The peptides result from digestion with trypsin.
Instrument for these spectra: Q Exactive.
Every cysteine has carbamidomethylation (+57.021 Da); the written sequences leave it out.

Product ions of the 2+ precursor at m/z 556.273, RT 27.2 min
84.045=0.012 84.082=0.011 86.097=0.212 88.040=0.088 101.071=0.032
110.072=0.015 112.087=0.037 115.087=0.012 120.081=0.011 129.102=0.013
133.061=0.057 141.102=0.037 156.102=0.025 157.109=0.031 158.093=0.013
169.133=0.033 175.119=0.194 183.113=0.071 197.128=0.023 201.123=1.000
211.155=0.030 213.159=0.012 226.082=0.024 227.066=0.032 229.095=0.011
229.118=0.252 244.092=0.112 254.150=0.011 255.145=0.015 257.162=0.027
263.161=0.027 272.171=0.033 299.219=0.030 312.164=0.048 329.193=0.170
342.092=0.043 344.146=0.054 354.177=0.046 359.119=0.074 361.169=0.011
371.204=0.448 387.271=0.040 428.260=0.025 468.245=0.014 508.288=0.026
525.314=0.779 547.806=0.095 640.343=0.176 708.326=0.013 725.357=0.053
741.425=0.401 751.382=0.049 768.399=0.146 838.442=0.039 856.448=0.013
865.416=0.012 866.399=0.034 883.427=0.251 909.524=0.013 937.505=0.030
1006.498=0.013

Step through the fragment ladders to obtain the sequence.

The precursor ion (m/z 556.273, charge 2+) has a neutral mass of 1110.531 Da.

The y series goes from the C-terminus, and its starting value is water plus a proton (19.018):
y1 175.119: +156.101 = R
y2 272.171: +97.052 = P
y3 329.193: +57.022 = G
y4 428.260: +99.067 = V
y5 525.314: +97.054 = P
y6 640.343: +115.029 = D
y7 768.399: +128.056 = Q
y8 883.427: +115.028 = D
The gap from the last y ion to the whole peptide (MH+) is 228.11, which corresponds to a gap that may be D + L/I, or E + V, or M + P (this step gives no order)

Starting from a proton (1.007), the b series reads from the N-terminus:
b2 229.118: +228.111 = a gap that may be D + L/I, or E + V, or M + P (this step gives no order)
b3 344.146: +115.028 = D

These singly charged ions give only part of the sequence: {228.111}DQDPVGPR.

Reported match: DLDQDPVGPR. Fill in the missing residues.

228.111 Da is DL, whose residues add up to 228.111.
Whole peptide: calculated 1110.531 Da, measured 1110.531.

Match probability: 99%
Interpreted peaks: 201.123 -> a2; 525.314 -> y5; 229.118 -> b2; 883.427 -> y8; 86.097 -> imm. L/I; 175.119 -> y1; 640.343 -> y6; 329.193 -> y3; 768.399 -> y7; 244.092 -> internal DQ; 88.040 -> a1; 359.119 -> internal DQD; 344.146 -> b3; 312.164 -> y3-NH3; 112.087 -> imm. R-NH3; 866.399 -> y8-NH3; 169.133 -> internal PV-CO; 272.171 -> y2; 101.071 -> imm. Q; 157.109 -> y1-H2O; 263.161 -> y5++; 508.288 -> y5-NH3; 428.260 -> y4; 197.128 -> internal PV; 255.145 -> y2-NH3; 158.093 -> y1-NH3; 84.045 -> imm. Q-NH3; 865.416 -> y8-H2O; 254.150 -> internal PVG